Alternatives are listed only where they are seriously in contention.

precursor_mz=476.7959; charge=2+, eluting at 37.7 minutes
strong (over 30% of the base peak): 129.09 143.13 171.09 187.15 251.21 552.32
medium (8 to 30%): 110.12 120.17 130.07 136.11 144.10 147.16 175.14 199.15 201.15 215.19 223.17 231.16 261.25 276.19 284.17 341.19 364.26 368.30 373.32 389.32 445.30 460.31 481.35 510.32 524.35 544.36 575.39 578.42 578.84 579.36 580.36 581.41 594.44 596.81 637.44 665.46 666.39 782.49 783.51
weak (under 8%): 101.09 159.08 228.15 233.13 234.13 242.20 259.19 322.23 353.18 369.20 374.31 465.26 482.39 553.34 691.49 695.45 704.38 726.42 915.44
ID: GLSTIIHIV
Certainty: confident
Theoretical neutral mass: 951.5753 Da; Share of listed intensity explained: 29%; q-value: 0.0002; From protein: Uncharacterized protein (Nmar_0470, A9A180); Position in protein: 205-213; Stretches of unproven order: G1-L2, I8-V9
Labelled peaks: y1-NH3 (101.09) | Imm-H (110.12) | a2 (143.13) | b2 (171.09) | y2 (231.16) | b4-H2O (341.19) | y3 (368.30) | y3 M+1 (369.20) | y4 (481.35) | y5 (594.44) | y6 (695.45) | b7-H2O (704.38) | y7 (782.49)

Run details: The sample analysed here came from Nitrosopumilus maritimus SCM1. Experimental condition: strain: SCM1; material: whole cells; medium: trace metal clean medium with 1 mM ammonia. Protein cleavage by trypsin. Instrument for these spectra: Orbitrap Fusion. The fragment scans are low resolution (about ±0.5 m/z).